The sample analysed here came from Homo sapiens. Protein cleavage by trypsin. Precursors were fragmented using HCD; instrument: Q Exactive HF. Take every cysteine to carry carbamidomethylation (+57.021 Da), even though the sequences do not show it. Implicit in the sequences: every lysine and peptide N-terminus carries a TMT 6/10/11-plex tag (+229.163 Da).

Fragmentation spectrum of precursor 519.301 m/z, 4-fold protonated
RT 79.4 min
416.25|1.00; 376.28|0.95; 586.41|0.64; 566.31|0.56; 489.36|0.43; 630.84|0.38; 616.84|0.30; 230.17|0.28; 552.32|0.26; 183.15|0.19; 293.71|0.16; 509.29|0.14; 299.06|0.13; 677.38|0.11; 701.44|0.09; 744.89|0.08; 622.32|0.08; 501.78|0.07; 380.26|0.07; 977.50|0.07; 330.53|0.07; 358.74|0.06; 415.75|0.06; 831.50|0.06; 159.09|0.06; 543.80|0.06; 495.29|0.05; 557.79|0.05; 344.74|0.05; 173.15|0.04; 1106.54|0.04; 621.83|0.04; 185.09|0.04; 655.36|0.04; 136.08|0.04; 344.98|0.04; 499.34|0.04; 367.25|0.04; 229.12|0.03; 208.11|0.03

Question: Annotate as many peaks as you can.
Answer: {"y1": 376.28, "y2": 489.36, "y3": 586.41, "y3++": 293.71, "y4": 701.44, "b2++": 358.74, "b3": 831.50, "b3++": 416.25, "b4++": 509.29, "b5++": 566.31, "b6++": 630.84, "b8++": 744.89, "b6-H2O++": 621.83, "b6-NH3++": 622.32, "internal ID": 229.12, "immonium W": 159.09, "intact tag": 230.17}

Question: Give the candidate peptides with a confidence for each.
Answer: KEDWNEIDPIK
Estimated probability: 99%
Not ruled out: none close